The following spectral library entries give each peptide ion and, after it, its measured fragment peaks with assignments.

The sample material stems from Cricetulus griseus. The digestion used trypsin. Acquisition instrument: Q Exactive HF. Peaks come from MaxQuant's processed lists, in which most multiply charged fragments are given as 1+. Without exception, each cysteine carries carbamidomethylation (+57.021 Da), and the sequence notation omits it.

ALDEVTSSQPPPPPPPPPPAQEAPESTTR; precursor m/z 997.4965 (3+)
```
2060.02[0.044]
1963.99[0.029]
1865.94[0.157] y18
1865.91[0.021]
1768.89[0.175] y17
1671.83[0.569] y16
1576.80[0.021]
1574.78[0.547] y15
1477.73[1.000] y14
1382.67[0.031]
1380.68[0.691] y13
1283.62[0.517] y12
1222.59[0.024] b12
1186.57[0.145] y11
931.43[0.028] b9
913.42[0.027] b9-H2O
761.38[0.052] y7
629.31[0.029] b6
528.27[0.046] b5
504.28[0.018]
500.27[0.018] a5
498.22[0.018]
483.24[0.018]
464.25[0.038] y4
458.28[0.022]
429.20[0.056] b4
415.18[0.028] internal-PEST
407.23[0.023]
361.22[0.024]
358.16[0.020] internal-LDE
344.15[0.047] internal-DEV
310.17[0.029]
300.15[0.035] b3
245.08[0.055] internal-DE
229.12[0.018] internal-LD
213.12[0.024]
195.11[0.061] internal-PP
185.13[0.020] b2
167.12[0.034] b2-H2O
157.13[0.022] a2
```
Estimated probability: 99%

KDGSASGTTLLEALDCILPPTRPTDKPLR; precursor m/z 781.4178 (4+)
```
2205.21[0.073] y19
2092.12[0.197] y18
2074.11[0.078] y18-H2O
1963.08[0.227] y17
1892.04[0.243] y16
1874.03[0.031] y16-H2O
1778.95[0.532] y15
1663.93[0.480] y14
1646.91[0.042] y14-NH3
1579.78[0.048]
1503.90[0.180] y13
1450.74[0.049]
1390.81[0.387] y12
1277.73[1.000] y11
1266.61[0.134]
1260.70[0.184] y22²⁺
1231.61[0.138] b13
1213.61[0.048] b13-H2O
1180.68[0.089] y10
1160.57[0.118] b12
1151.59[0.111]
1142.56[0.044] b12-H2O
1031.53[0.125] b11
1013.52[0.032] b11-H2O
991.56[0.047]
918.45[0.226] b10
900.44[0.098] b10-H2O
878.47[0.074]
826.48[0.047] y7
805.37[0.099] b9
787.36[0.117] b9-H2O
769.34[0.053]
765.39[0.175]
513.35[0.761] y4
389.15[0.048] internal-LDC
385.25[0.033] y3
298.14[0.044]
276.06[0.033] internal-DC
243.13[0.050] internal-LE
175.12[0.068] y1
```
Estimated probability: 99%